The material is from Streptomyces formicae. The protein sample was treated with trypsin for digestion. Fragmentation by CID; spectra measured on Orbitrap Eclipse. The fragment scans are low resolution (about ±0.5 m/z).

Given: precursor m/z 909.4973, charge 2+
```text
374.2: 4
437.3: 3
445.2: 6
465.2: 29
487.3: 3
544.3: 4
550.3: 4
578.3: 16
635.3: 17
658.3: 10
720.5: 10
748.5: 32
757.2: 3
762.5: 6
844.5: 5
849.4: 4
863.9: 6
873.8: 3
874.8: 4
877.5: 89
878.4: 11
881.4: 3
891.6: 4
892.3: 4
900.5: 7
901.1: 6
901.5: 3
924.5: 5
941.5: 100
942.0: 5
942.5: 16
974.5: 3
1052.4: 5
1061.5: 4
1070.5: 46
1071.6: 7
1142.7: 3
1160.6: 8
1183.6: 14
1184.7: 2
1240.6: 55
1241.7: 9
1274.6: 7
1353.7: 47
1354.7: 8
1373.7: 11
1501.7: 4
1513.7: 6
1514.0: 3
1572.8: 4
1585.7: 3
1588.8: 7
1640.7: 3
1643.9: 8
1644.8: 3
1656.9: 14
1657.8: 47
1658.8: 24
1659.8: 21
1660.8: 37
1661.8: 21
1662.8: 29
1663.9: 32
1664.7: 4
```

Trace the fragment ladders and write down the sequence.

Given a precursor m/z of 909.4973 and a charge of 2+, the neutral mass equals 1816.980 Da.

Reading from the C-terminal end, the y series starts at water plus a proton (19.018):
y? 445.2: +426.2 = a gap that this step does not resolve
y? 544.3: +99.1 = V
y? 658.3: +114.0 = N
y? 844.5: +186.2 = a gap that could be W, or A + D, or E + G, or S + V
y? 941.5: +97.0 = P
y? 1070.5: +129.0 = E
y? 1183.6: +113.1 = L/I
y? 1240.6: +57.0 = G
y? 1353.7: +113.1 = L/I
Delta (MH+ - last y): 464.3 = C(+57.02) with the terminal +304.21

Take a proton (1.007) as the start and read the b series from the N-terminus:
b1 465.2: +464.2 = C(+57.02) with the terminal +304.21
b2 578.3: +113.1 = L/I
b3 635.3: +57.0 = G
b4 748.5: +113.2 = L/I
b5 877.5: +129.0 = E
b6 974.5: +97.0 = P
b7 1061.5: +87.0 = S
b8 1160.6: +99.1 = V
b9 1274.6: +114.0 = N
b10 1373.7: +99.1 = V
b? 1501.7: +128.0 = a gap that could be Q, or A + G
b? 1572.8: +71.1 = A
b? 1643.9: +71.1 = A
Gap from the last b ion to MH+ - H2O: 156.1 = R

Sequence with mass gaps: (tmtpro)-C(cam)LGLEPSVNV{128.0}AAR. L is written for L/I.

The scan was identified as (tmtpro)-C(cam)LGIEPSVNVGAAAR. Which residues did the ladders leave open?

128.0 = GA (calculated 128.059)
The whole peptide comes to 1816.979 Da, against 1816.980 measured.

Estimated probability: 0.99
Assignments: 445.2 y5, 544.3 y6, 658.3 y7, 844.5 y9, 941.5 y10, 1070.5 y11, 1183.6 y12, 1240.6 y13, 1353.7 y14, 465.2 b1, 578.3 b2, 635.3 b3, 748.5 b4, 877.5 b5, 974.5 b6, 1061.5 b7, 1160.6 b8, 1274.6 b9, 1373.7 b10, 1501.7 b12, 1572.8 b13, 1643.9 b14, 924.5 y10-NH3, 1052.4 y11-H2O, 1142.7 b8-H2O, 437.3 a1, 550.3 a2, 720.5 a4, 900.5 prec-H2O 2+, 878.4 b5 M+1, 1071.6 y11 M+1, 1184.7 y12 M+1, 1241.7 y13 M+1, 1354.7 y14 M+1, 1644.8 b14 M+1